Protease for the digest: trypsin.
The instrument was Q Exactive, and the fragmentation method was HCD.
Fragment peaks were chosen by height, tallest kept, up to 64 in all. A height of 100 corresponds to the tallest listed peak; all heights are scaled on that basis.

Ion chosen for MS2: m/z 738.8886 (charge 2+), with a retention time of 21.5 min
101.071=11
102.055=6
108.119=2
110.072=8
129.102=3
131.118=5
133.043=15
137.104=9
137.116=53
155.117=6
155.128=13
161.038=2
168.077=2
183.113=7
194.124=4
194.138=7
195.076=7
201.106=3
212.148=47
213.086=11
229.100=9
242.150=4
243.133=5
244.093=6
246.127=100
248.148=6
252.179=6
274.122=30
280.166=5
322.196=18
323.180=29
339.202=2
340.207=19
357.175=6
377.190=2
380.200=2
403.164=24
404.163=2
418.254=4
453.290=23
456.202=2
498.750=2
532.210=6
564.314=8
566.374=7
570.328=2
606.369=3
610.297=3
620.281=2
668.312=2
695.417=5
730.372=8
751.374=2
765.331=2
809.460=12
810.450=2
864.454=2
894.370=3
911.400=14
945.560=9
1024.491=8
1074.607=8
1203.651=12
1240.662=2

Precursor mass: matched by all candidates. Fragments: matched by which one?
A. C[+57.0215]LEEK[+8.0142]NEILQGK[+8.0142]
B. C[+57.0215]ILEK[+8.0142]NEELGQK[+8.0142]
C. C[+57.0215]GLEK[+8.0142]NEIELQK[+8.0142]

A fits best.

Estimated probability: 0.99
Peaks accounted for:
a2	246.127
y1-H2O	137.116
y2	212.148
b2	274.122
y3-NH3	323.180
b3	403.164
y4	453.290
y3	340.207
y3-H2O	322.196
a1	133.043
b7	911.400
y1	155.128
y7	809.460
y10	1203.651
imm Q	101.071
y8	945.560
y9	1074.607
b8	1024.491
p-NH3++	730.372
y5	566.374
y2-H2O	194.138
b4	532.210
internal NEI	357.175
internal NE	244.093
imm E	102.055
y6	695.417
internal LE	243.133
internal LQ	242.150
b7-NH3	894.370
b5	668.312
b6-NH3	765.331
internal EK[+8.0142]N	380.200
y6-H2O++	339.202
b7++	456.202